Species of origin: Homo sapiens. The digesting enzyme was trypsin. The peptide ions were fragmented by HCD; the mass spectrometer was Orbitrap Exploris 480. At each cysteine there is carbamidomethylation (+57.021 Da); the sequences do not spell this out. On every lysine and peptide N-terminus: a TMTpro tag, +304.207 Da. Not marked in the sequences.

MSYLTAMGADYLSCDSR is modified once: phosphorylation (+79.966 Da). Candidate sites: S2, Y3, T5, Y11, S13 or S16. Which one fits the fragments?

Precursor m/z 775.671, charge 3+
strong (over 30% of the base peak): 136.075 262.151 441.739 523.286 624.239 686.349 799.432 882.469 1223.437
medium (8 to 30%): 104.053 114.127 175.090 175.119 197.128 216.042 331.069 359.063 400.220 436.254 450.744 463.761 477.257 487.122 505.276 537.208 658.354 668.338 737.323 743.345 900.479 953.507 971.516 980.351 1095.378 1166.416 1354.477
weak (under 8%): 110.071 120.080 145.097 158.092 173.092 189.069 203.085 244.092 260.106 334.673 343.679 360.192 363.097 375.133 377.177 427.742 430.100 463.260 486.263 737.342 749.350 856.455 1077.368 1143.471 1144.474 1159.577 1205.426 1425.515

With the modification at Y11, the peptide reads MSYLTAMGADY[+79.9663]LSCDSR. y5 at 624.239 and y6 at 737.323 can be matched with the modification on Y11, but not with it on S13. Modification at Y11 explains y2 at 262.151, y5 at 624.239 and y6 at 737.323; modification at S16 does not. Checked against b6 at 971.516, y8 at 1095.378 and y10 at 1223.437: Y11 fits, no fit for T5.

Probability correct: 99%
Fragment ions:
y1: 175.119
y2: 262.151
y3: 377.177
y4: 537.208
y5: 624.239
y6: 737.323
y7: 980.351
y8: 1095.378
y9: 1166.416
y10: 1223.437
y11: 1354.477
y12: 1425.515
b1: 436.254
b2: 523.286
b3: 686.349
b4: 799.432
b5: 900.479
b6: 971.516
b8: 1159.577
y1-NH3: 158.092
y8-H2O: 1077.368
y10-H2O: 1205.426
b2-H2O: 505.276
b3-H2O: 668.338
b5-H2O: 882.469
b6-H2O: 953.507
a3: 658.354
internal TA-CO: 145.097
internal TA: 173.092
internal AM-CO: 175.090
internal MG: 189.069
internal AM: 203.085
internal GAD: 244.092
internal AMG: 260.106
internal DY[+79.9663]-CO: 331.069
internal DY[+79.9663]: 359.063
internal SCD: 363.097
internal MGAD: 375.133
internal ADY[+79.9663]: 430.100
internal GADY[+79.9663]: 487.122
imm. M: 104.053
imm. Y: 136.075
imm. Y(ph): 216.042